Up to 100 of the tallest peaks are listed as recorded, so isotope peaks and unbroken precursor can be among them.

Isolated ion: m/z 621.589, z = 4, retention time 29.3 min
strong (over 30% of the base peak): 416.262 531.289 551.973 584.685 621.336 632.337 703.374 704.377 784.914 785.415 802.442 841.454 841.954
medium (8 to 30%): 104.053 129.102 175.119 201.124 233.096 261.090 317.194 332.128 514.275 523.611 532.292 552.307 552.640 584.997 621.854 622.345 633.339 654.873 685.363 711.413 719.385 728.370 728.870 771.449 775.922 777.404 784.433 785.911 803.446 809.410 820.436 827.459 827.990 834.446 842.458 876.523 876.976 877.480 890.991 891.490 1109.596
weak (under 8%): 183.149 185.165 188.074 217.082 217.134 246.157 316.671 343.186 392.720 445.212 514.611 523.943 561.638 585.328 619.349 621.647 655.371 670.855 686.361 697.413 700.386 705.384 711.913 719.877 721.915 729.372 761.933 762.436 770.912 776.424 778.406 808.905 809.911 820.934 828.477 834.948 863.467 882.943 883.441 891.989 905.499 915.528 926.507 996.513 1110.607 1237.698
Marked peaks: 104.053 [imm M] | 175.119 [y1] | 217.082 [TD internal] | 233.096 [a2] | 246.157 [y2] | 261.090 [b2] | 316.671 [y6^2] | 317.194 [y3] | 332.128 [b3] | 343.186 [y7-18^2] | 392.720 [y8-18^2] | 416.262 [y4] | 445.212 [b4] | 523.611 [b14^3] | 523.943 [b14^3 M+1] | 531.289 [y5] | 532.292 [y5 M+1] | 632.337 [y6] | 633.339 [y6 M+1] | 670.855 [b12^2] | 685.363 [y7-18] | 686.361 [y7-18 M+1] | 703.374 [y7] | 704.377 [y7 M+1] | 705.384 [y7 M+2] | 728.370 [b13^2] | 728.870 [b13^2 M+1] | 729.372 [b13^2 M+2] | 777.404 [b7] | 778.406 [b7 M+1] | 784.433 [y8-18] | 784.914 [b14^2] | 785.415 [b14^2 M+1] | 785.911 [b14^2 M+2] | 802.442 [y8] | 803.446 [y8 M+1] | 841.454 [b15^2] | 841.954 [b15^2 M+1] | 842.458 [b15^2 M+2] | 890.991 [b16^2] | 891.490 [b16^2 M+1] | 891.989 [b16^2 M+2] | 905.499 [b8] | 915.528 [y9] | 926.507 [b17^2]
Suggested sequence: MEALKGFKSGKYDILVATDVAAR
Probability: 99%
Calculated mass: 2482.3254 Da; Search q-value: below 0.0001; Protein match: DEAD/DEAH box helicase domain protein (Amuc_2025, B2UP64); Measured neutral mass: 2482.327 Da; Order not shown by the fragments: M1-E2, K5-F7, S9-Y12

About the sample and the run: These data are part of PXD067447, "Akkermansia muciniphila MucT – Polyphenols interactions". This one is from Akkermansia muciniphila ATCC BAA-835. Conditions of this sample: strain: MucT (ATCC BAA-835); material: cells; medium: basal medium; treatment: vehicle control; time: 12 h. Proteins were digested with trypsin. Spectra were acquired by HCD fragmentation; the instrument was Orbitrap Exploris 480.